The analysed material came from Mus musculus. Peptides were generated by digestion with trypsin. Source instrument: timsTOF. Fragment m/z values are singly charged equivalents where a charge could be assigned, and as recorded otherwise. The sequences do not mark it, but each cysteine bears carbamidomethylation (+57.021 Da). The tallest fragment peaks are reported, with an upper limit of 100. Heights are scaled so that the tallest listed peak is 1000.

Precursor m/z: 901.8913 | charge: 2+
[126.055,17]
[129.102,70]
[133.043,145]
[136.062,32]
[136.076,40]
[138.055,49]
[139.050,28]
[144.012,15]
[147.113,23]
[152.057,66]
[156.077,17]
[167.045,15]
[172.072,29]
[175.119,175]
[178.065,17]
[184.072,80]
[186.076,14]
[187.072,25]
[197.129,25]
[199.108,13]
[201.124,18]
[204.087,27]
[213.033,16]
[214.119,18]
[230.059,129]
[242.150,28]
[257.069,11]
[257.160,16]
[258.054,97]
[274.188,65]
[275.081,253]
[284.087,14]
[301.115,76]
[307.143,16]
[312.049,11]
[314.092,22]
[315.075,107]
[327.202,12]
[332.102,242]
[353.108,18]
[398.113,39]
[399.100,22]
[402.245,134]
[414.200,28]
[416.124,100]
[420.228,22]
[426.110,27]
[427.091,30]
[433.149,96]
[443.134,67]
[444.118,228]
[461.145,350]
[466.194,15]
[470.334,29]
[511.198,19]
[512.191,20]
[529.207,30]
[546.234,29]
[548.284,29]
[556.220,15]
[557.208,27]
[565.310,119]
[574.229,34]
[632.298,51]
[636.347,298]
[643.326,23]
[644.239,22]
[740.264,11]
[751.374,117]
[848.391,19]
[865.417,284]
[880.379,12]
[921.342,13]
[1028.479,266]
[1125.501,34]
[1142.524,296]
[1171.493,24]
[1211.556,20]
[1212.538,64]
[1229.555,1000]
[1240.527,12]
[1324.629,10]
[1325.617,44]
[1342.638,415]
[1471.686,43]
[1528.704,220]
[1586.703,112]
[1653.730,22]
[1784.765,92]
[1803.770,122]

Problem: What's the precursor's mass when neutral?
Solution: 1801.768 Da, which is the difference m/z − 1.00728 multiplied by 2.

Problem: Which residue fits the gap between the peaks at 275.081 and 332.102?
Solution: Here the gap is 57.021, a match for glycine (G) with its residue mass of 57.021.

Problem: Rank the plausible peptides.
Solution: CNGEISNYNDAYQVR (prob. 0.99)

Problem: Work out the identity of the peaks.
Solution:
* 133.043 = a_1
* 136.076 = imm(Y)
* 172.072 = int NG
* 175.119 = y_1
* 187.072 = int GE
* 201.124 = int IS
* 257.069 = b_2-H2O
* 257.160 = y_2-NH3
* 258.054 = b_2-NH3
* 274.188 = y_2
* 275.081 = b_2
* 301.115 = int NGE
* 314.092 = b_3-H2O
* 315.075 = b_3-NH3
* 332.102 = b_3
* 402.245 = y_3
* 414.200 = int NGEI
* 433.149 = a_4
* 443.134 = b_4-H2O
* 444.118 = b_4-NH3
* 461.145 = b_4
* 546.234 = a_5
* 548.284 = y_4-NH3
* 556.220 = b_5-H2O
* 557.208 = b_5-NH3
* 565.310 = y_4
* 574.229 = b_5
* 636.347 = y_5
* 644.239 = b_6-NH3
* 751.374 = y_6
* 848.391 = y_7-NH3
* 865.417 = y_7
* 921.342 = b_8-NH3
* 1028.479 = y_8
* 1125.501 = y_9-NH3
* 1142.524 = y_9
* 1211.556 = y_10-H2O
* 1212.538 = y_10-NH3
* 1229.555 = y_10
* 1324.629 = y_11-H2O
* 1325.617 = y_11-NH3
* 1342.638 = y_11
* 1471.686 = y_12
* 1528.704 = y_13

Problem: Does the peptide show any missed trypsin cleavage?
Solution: There are none.

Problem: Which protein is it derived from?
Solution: alpha-amylase (Q61297), residues 156 to 170.

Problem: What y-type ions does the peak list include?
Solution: y1, y2, y3, y4, y5, y6, y7, y8, y9, y10, y11, y12 and y13.

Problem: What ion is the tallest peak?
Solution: Assignment for m/z 1229.555: y_10, i.e. the last 10 residues (SNYNDAYQVR), charge 1+.